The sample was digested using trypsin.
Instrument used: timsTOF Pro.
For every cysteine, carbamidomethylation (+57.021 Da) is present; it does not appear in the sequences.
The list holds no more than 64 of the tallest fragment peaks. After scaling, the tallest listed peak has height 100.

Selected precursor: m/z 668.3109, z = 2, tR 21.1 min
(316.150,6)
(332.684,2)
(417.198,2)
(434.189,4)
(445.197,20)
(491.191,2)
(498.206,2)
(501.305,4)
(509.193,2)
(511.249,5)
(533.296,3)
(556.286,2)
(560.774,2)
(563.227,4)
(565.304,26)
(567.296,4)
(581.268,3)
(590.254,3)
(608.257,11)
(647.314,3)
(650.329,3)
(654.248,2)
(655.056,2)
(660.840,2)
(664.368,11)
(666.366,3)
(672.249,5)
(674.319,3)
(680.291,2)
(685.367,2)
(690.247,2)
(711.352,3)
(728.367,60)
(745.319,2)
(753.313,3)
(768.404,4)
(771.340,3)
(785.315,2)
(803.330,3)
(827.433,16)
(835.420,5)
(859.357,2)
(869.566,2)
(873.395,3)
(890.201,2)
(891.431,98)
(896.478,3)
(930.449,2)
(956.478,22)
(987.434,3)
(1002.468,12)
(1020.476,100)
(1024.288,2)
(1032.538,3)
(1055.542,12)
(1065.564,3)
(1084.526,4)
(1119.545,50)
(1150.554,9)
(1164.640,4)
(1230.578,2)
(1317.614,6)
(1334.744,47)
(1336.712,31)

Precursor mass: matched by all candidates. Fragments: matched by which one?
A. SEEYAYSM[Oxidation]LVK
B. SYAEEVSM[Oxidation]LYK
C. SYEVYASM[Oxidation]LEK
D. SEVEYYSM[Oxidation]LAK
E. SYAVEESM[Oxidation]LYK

Selected: D, SEVEYYSM[Oxidation]LAK.

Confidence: 99%
Ions assigned:
- 316.150: b3
- 417.198: a4
- 445.197: b4
- 501.305: y5-64
- 565.304: y5
- 590.254: b5-18
- 608.257: b5
- 664.368: y6-64
- 728.367: y6
- 753.313: b6-18
- 827.433: y7-64
- 891.431: y7
- 956.478: y8-64
- 1002.468: y8-18
- 1020.476: y8
- 1055.542: y9-64
- 1119.545: y9
- 1230.578: y10-18